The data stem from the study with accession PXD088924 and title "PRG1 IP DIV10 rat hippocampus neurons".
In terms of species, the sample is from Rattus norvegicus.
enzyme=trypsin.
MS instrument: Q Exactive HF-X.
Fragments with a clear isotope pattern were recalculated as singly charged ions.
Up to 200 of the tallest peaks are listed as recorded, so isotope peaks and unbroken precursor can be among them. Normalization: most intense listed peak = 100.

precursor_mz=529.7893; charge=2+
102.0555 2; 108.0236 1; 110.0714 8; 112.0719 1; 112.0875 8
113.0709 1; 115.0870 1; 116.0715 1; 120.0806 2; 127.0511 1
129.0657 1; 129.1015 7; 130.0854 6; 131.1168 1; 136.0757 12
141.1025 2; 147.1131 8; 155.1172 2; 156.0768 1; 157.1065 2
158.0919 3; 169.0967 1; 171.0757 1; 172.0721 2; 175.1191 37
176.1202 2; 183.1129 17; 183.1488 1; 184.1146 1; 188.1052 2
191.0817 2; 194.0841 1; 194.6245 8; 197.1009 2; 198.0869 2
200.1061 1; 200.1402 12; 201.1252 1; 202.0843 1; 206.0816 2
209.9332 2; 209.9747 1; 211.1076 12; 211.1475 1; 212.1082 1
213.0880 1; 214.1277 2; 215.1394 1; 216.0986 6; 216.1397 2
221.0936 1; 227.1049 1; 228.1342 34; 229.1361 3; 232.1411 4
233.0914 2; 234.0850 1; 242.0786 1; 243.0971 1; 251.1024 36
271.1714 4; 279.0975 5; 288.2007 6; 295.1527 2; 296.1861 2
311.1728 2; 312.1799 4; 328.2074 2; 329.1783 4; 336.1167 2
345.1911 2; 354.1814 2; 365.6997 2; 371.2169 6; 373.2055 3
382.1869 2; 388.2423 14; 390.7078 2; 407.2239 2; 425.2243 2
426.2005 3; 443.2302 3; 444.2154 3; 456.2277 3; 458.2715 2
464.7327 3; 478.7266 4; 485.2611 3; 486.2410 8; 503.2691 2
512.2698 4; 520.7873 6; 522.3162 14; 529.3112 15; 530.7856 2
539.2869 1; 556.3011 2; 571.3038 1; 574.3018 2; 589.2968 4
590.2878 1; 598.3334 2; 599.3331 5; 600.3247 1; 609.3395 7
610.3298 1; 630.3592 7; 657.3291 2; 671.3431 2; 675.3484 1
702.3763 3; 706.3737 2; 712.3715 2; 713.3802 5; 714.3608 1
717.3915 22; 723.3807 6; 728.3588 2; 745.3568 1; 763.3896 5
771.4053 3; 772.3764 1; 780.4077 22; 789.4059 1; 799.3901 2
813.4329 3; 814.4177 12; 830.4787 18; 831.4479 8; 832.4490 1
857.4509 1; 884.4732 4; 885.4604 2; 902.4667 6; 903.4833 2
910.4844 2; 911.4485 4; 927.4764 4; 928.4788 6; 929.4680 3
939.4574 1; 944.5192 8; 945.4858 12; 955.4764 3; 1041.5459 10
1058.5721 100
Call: LNTNIDGRR
Match probability: 99%
Formula: C42H75N17O15 | Theoretical neutral mass: 1057.5629 Da | Mass error: +1.1 ppm | Cleavages seen: 8 of 8 | Neutral mass: 1057.564 Da | Specificity: one end was not made by the enzyme
Marked peaks: immonium R-NH3 112.09; y1-NH3 158.09; y1 175.12; y1 isotope 176.12; a2 200.14; b2-NH3 211.11; b2 228.13; b2 isotope 229.14; b3-H2O 311.17; b3 329.18; y6++ 365.70; y3-NH3 371.22; y3 388.24; y7-H2O++ 407.22; b4-NH3 426.20; b4 443.23; y8-NH3++ 464.73; y4-H2O 485.26; y4-NH3 486.24; y4 503.27; prec-H2O++ 520.79; b5-NH3 539.29; b5 556.30; y5-H2O 598.33; y5-NH3 599.33; b6 671.34; y6-H2O 712.37; y6-NH3 713.38; b7 728.36; y7-H2O 813.43; y7-NH3 814.42; y7 831.45; y7 isotope 832.45; b8 884.47; y8-H2O 927.48; y8-NH3 928.48; y8 945.49; prec 1058.57